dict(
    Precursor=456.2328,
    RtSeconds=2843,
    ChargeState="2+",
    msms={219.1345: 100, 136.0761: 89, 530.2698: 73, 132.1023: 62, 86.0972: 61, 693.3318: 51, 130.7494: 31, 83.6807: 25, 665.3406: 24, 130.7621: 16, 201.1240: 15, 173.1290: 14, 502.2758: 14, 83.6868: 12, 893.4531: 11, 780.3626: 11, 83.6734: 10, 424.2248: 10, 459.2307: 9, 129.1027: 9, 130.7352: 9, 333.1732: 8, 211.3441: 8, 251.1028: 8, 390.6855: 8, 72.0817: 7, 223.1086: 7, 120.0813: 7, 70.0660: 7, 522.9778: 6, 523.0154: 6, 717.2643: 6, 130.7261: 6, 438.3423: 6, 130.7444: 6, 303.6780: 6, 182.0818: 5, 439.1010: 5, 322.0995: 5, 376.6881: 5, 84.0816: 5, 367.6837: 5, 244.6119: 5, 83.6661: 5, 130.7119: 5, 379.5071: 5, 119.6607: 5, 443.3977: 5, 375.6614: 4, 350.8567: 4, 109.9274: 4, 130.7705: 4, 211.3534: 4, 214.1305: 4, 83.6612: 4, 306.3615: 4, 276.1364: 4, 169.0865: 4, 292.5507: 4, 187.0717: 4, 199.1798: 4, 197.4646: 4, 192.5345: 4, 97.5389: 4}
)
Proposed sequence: NRTSAYSL (less likely, 35%); alternatively GRSGTAYSL (less likely, 25%)
Observed mass: 910.451 Da
Annotated peaks (best match): 132.10 [y(1)], 219.13 [y(2)], 459.23 [b(4)], 530.27 [b(5)], 693.33 [b(6)], 780.36 [b(7)], 390.69 [b(7)^2], 201.12 [y(2)-H2O], 502.28 [a(5)], 665.34 [a(6)], 223.11 [internal YS-CO], 251.10 [internal YS], 86.10 [immonium L/I], 136.08 [immonium Y]

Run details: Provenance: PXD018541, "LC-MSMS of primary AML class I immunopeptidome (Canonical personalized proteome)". The sample was obtained from Homo sapiens. Experimental condition: material: xenograft tumor from NSG mouse; clinical group: acute myeloid leukemia; extract: MHC class I peptides. Digestion enzyme: none used. What were the spectra measured on? Q Exactive HF.